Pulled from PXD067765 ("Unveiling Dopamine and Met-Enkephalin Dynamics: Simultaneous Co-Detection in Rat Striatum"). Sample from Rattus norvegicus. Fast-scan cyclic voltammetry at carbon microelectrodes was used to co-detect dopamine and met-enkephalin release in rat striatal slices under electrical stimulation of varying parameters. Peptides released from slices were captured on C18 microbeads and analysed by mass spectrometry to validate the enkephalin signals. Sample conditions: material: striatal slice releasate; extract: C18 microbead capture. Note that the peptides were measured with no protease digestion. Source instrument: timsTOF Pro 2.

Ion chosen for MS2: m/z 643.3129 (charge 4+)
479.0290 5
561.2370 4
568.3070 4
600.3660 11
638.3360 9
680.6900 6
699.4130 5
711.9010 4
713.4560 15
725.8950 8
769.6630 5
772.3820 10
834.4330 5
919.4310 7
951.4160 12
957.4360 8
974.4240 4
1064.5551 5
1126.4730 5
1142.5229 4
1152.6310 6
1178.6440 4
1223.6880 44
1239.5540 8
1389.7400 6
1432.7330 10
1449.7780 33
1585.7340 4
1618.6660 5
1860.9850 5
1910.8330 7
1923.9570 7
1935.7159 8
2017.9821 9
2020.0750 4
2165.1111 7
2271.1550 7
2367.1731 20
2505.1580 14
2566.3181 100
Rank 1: SDSDQIKEAM(ox)PEPFEHLLQRIA, probability 90%
Mods: oxidation on M10
Chemical formula: C111H176N30O38S
Calculated mass: 2569.2483 Da
Precursor mass error: -10.0 ppm
Share of listed intensity explained: 32%
Cleavages seen: 6 of 21
Protein's organism: Rattus norvegicus
Stretches of unproven order: S1-E8, P11-E12, P13-H16, L18-A22
Assignments: [(600.3660, "y5"), (713.4560, "y6"), (1223.6880, "y10"), (1449.7780, "y12"), (834.4330, "y14++"), (974.4240, "b9"), (561.2370, "b10++"), (1432.7330, "y12-NH3"), (1860.9850, "y16-CH4SO"), (2020.0750, "y17-H2O"), (957.4360, "b9-NH3")]